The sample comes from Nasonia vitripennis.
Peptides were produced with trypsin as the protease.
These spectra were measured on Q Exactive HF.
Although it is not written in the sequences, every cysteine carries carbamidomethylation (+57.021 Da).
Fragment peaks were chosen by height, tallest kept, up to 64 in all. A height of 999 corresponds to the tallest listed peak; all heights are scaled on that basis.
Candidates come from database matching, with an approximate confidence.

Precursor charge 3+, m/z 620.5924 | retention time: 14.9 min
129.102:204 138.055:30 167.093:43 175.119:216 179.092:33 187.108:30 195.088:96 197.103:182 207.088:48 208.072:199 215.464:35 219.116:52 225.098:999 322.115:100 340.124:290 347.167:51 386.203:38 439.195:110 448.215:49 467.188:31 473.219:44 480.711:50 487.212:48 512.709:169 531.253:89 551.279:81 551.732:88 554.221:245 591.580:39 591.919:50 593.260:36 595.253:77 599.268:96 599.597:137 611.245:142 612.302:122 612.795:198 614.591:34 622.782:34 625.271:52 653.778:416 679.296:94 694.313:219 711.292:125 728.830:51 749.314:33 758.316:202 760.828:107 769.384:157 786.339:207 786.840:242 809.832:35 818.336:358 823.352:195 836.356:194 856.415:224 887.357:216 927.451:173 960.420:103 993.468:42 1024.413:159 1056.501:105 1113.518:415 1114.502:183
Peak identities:
y1: 175.119
a2: 197.103
b2-H2O: 207.088
b2: 225.098
b3-H2O: 322.115
b3: 340.124
y3: 347.167
b4: 439.195
y4: 448.215
internal-HDVD: 467.188
y8-CH4SO 2+: 480.711
b9 2+: 487.212
y8 2+: 512.709
y5-CH4SO: 531.253
b10 2+: 551.732
b5: 554.221
y15 3+: 591.580
y15 3+ 13C: 591.919
y5: 595.253
b6: 611.245
p-H2O 3+: 614.591
y10 2+: 625.271
y11 2+: 653.778
y12-CH4SO 2+: 679.296
y6-CH4SO: 694.313
y12 2+: 711.292
y13-CH4SO 2+: 728.830
y6: 758.316
y13 2+: 760.828
y14-CH4SO 2+: 786.339
y14-CH4SO 2+ 13C: 786.840
y14-NH3 2+: 809.832
y14 2+: 818.336
b8: 836.356
y7: 887.357
y8-CH4SO: 960.420
y8: 1024.413
Putative peptide: SHDVDGPQHEYM[+15.9949]TGDR 99%
Formula: C75H110N24O30S | Precursor mass error: +0.7 ppm | Explained intensity: 66% | Bond coverage: 13 of 15 | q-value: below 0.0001 | From protein: Uncharacterized protein (A0A7M7TCF4) | Taxon: Nasonia vitripennis | Residues the ladder does not order: P7-Q8, G14-D15
Likely interfering peptide: KGEASFASTTSR, charge 2, m/z 621.31; its peaks: b4 386.203, y5 551.279, y7 769.384, y8 856.415, y9 927.451, y10 1056.501, y11 1113.518